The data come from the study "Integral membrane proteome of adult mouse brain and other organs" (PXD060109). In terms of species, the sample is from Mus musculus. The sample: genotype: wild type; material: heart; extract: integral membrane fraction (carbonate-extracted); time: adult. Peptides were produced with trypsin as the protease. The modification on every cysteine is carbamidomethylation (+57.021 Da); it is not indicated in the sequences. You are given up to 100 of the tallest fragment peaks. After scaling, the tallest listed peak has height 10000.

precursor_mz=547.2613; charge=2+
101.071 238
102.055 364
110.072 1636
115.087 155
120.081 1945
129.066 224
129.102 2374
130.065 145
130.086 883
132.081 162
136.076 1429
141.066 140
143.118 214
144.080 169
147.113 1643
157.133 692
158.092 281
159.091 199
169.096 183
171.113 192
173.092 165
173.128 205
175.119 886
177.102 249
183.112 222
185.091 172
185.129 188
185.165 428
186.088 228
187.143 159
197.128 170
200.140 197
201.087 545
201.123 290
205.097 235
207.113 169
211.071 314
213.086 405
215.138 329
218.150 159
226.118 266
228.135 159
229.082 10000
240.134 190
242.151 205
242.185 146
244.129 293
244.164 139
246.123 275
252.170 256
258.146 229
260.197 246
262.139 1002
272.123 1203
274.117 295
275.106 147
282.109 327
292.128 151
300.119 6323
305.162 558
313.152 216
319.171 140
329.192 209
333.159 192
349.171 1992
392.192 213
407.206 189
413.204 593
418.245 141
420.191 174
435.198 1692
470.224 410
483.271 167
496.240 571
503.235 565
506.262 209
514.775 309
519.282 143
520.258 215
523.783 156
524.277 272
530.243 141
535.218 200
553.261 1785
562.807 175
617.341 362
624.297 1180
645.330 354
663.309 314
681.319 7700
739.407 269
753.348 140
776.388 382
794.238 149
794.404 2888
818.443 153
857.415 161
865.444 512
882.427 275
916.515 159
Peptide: [Formyl]-EAALGAGFSDK
Confidence: 90%
Mods: formylation on the N-terminus | Elemental formula: C47H72N12O18 | Error: -0.6 ppm | Matched intensity: 72% | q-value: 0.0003 | Organism: Mus musculus | Residues whose order the peaks leave open: E1-A2
Fragment ions: y1 at 147.113 | y2 at 262.139 | y3 at 349.171 | y4 at 496.240 | y5 at 553.261 | y6 at 624.297 | y7 at 681.319 | y8 at 794.404 | y9 at 865.444 | b2 at 229.082 | b3 at 300.119 | b4 at 413.204 | b5 at 470.224 | y1-H2O at 129.102 | y1-NH3 at 130.086 | y2-H2O at 244.129 | y7-H2O at 663.309 | y8-H2O at 776.388 | b2-H2O at 211.071 | b3-H2O at 282.109 | a2 at 201.087 | a3 at 272.123 | internal-GA-CO at 101.071 | internal-GA at 129.066 | internal-LG-CO at 143.118 | internal-AL-CO at 157.133 | internal-LG at 171.113 | internal-GF-CO at 177.102 | internal-AL at 185.129 | internal-GAG at 186.088 | internal-GF at 205.097 | internal-ALG at 242.151 | internal-GFS-H2O at 274.117 | internal-GFS at 292.128 | immonium E at 102.055 | immonium F at 120.081